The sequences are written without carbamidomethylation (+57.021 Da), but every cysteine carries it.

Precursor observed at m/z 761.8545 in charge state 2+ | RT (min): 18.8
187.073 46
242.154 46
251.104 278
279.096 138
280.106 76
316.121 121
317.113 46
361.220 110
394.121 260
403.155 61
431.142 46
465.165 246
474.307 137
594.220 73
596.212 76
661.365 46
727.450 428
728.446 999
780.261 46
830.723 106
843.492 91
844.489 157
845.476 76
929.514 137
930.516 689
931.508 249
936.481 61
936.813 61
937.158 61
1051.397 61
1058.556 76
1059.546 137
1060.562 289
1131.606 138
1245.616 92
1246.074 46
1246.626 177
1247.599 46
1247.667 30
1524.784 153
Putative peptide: DYDAESDPGVLSVR (prob. 99%)
Modified residues: none | Elemental formula: C64H99N17O26 | Monoisotopic mass: 1521.6947 Da | Precursor error: -0.2 ppm | Intensity explained: 29% | Neutral mass: 1521.694 Da | Order taken from the database: D1-Y2, S6-D7, P8-V10, S12-R14
Labelled peaks:
187.073 46 ?
242.154 46 ?
251.104 278 a(2)
279.096 138 b(2)
280.106 76 ?
316.121 121 ?
317.113 46 ?
361.220 110 y(3)
394.121 260 b(3)
403.155 61 ?
431.142 46 ?
465.165 246 b(4)
474.307 137 y(4)
594.220 73 ?
596.212 76 ?
661.365 46 ?
727.450 428 y(7)
728.446 999 ?
780.261 46 ?
830.723 106 ?
843.492 91 ?
844.489 157 ?
845.476 76 ?
929.514 137 y(9)
930.516 689 ?
931.508 249 ?
936.481 61 ?
936.813 61 ?
937.158 61 ?
1051.397 61 ?
1058.556 76 y(10)
1059.546 137 ?
1060.562 289 ?
1131.606 138 ?
1245.616 92 ?
1246.074 46 ?
1246.626 177 ?
1247.599 46 ?
1247.667 30 ?
1524.784 153 ?

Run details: Sample conditions: organism: Schwanniomyces etchellsii; strain: CECT 11406; material: yeast cells. Digest: trypsin. What were the spectra measured on? TripleTOF 6600+.